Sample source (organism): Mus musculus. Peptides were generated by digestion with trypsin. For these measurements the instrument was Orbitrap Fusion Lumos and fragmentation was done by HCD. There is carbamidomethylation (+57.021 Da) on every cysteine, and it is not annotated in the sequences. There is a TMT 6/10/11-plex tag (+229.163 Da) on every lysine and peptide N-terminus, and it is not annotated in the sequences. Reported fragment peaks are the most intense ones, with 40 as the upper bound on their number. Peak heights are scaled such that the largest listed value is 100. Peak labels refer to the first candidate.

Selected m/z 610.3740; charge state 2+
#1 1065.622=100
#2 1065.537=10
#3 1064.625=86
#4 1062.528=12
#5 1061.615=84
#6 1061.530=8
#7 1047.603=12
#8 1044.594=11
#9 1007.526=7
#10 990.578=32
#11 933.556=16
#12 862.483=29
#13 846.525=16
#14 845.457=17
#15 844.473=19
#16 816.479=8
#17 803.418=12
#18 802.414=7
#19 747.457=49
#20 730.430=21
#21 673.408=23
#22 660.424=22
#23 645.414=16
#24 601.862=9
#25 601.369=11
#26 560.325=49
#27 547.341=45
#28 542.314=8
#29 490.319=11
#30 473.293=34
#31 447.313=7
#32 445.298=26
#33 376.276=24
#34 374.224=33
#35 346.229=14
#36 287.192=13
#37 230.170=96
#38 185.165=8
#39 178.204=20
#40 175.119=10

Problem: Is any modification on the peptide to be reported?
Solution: Negative.

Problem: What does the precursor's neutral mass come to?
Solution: It is 1218.733 Da, since (m/z − 1.00728) × 2 gives that value.

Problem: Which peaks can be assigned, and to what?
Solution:
| m/z | ion |
|---|---|
| 376.276 | y1 |
| 490.319 | y2 |
| 547.341 | y3 |
| 660.424 | y4 |
| 747.457 | y5 |
| 846.525 | y6 |
| 933.556 | y7 |
| 287.192 | b1 |
| 374.224 | b2 |
| 473.293 | b3 |
| 560.325 | b4 |
| 673.408 | b5 |
| 730.430 | b6 |
| 844.473 | b7 |
| 542.314 | b4-H2O |
| 346.229 | a2 |
| 445.298 | a3 |
| 645.414 | a5 |
| 816.479 | a7 |
| 601.369 | p-H2O(2+) |
| 601.862 | p-NH3(2+) |
| 230.170 | whole tag |

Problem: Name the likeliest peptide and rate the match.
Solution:
* GSVSLGNK, 0.99

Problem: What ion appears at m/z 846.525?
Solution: That peak, m/z 846.525, is y6: the last 6 residues (VSLGNK), charge 1+.